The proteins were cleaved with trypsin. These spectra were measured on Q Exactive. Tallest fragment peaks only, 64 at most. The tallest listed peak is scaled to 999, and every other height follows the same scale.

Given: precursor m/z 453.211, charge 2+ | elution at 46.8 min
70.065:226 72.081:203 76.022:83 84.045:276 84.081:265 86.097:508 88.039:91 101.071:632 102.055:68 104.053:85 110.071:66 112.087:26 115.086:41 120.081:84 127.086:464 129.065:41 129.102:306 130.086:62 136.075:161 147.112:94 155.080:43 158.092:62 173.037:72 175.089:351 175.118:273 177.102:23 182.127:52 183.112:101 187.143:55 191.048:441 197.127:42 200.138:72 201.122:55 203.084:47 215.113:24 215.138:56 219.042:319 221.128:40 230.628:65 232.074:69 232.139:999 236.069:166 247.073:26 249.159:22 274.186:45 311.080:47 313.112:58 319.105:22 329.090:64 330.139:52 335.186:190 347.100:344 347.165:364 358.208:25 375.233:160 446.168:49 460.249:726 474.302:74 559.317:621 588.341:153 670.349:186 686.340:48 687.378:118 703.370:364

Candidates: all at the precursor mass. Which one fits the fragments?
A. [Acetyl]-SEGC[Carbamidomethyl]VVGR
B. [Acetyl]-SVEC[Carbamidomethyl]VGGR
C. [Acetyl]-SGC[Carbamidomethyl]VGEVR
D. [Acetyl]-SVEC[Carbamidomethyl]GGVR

Which one? C, [Acetyl]-SGC[Carbamidomethyl]VGEVR. A count of matched b and y ions gives 2 for A, 2 for B, 7 for C and 2 for D.

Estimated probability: 95%
Matched peaks: 72.081 is Imm-V | 84.045 is Imm-E-H2O | 102.055 is a1 | 112.087 is Imm-R-NH3 | 158.092 is y1-NH3 | 175.118 is y1 | 230.628 is y4^2 | 274.186 is y2 | 319.105 is a3 | 329.090 is b3-H2O | 347.100 is b3 | 446.168 is b4 | 460.249 is y4 | 559.317 is y5